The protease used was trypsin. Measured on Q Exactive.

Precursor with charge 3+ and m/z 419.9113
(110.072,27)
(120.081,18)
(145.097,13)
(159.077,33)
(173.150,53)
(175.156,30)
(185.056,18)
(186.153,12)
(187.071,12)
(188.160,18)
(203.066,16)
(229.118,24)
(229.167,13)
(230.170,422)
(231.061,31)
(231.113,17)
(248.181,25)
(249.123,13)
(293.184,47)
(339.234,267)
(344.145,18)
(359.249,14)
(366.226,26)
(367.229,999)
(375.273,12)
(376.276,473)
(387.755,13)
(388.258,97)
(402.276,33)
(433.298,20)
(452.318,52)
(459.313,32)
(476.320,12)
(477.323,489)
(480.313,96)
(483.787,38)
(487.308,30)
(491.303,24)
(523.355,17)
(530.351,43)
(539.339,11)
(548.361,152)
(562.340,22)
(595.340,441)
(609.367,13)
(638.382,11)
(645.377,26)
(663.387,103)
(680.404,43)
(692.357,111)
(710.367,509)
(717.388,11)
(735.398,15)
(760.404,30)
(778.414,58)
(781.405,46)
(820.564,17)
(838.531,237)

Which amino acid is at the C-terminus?
Lysine, written K.

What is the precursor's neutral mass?
First m/z − 1.00728, then × 3: 1256.712 Da.

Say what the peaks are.
376.276 y(1)
477.323 y(2)
548.361 y(3)
663.387 y(4)
778.414 y(5)
367.229 b(1)
480.313 b(2)
595.340 b(3)
710.367 b(4)
781.405 b(5)
359.249 y(1)-NH3
459.313 y(2)-H2O
530.351 y(3)-H2O
645.377 y(4)-H2O
760.404 y(5)-H2O
692.357 b(4)-H2O
339.234 a(1)
452.318 a(2)
159.077 int. DA-CO
187.071 int. DA
203.066 int. DD-CO
229.118 int. ID
231.061 int. DD
344.145 int. IDD
110.072 H immonium
230.170 cleaved tag

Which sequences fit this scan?
1. [TMT6plex]-HIDDATK[TMT6plex] (high, 99%)

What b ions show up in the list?
b1, b2, b3, b4 and b5.